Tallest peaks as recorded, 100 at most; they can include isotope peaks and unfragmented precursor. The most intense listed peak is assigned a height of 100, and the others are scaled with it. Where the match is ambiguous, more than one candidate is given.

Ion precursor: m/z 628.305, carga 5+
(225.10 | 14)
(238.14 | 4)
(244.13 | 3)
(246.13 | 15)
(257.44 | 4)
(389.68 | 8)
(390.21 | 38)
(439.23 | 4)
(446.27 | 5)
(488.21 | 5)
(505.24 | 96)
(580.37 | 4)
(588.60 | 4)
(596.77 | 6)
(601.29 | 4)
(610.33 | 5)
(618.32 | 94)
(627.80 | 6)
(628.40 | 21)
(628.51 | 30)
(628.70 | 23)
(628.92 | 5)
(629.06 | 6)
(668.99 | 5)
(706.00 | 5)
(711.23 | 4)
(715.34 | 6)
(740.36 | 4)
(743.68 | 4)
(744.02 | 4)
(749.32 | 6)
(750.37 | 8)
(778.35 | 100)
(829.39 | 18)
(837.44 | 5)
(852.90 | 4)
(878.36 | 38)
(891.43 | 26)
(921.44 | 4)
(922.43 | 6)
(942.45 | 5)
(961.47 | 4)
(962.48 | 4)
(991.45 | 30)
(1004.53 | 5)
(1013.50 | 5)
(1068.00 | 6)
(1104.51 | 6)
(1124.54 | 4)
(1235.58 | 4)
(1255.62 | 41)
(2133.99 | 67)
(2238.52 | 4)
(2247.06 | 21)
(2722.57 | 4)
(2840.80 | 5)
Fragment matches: 225.10 = b2 | 244.13 = int(N(+0.98)K) | 389.68 = y6^2 | 390.21 = y3 | 439.23 = b4 | 488.21 = y4-NH3 | 505.24 = y4 | 601.29 = y5-NH3 | 618.32 = y5 | 668.99 = b17^3 | 715.34 = b6 | 778.35 = y6 | 829.39 = b7 | 891.43 = y7 | 921.44 = b16^2 | 1004.53 = y8 | 1013.50 = b9 | 2133.99 = b18 | 2247.06 = b19
Top candidate: HSTIFENLAN(+0.98)KADRDQYELLC(+57.02)LDNTR, likely, 65% / HSTIFENLANKADRDQ(+0.98)YELLC(+57.02)LDNTR, unlikely, 30%
The site of the modification is ambiguous.

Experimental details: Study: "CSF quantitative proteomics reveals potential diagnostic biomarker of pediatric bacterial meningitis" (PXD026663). The biological material was derived from Homo sapiens. Conditions of this sample: material: cerebrospinal fluid. Enzyme used for proteolysis: trypsin. The mass spectrometer used for acquisition was Q Exactive. Where isotope peaks gave a fragment's charge, it was converted to its singly charged m/z.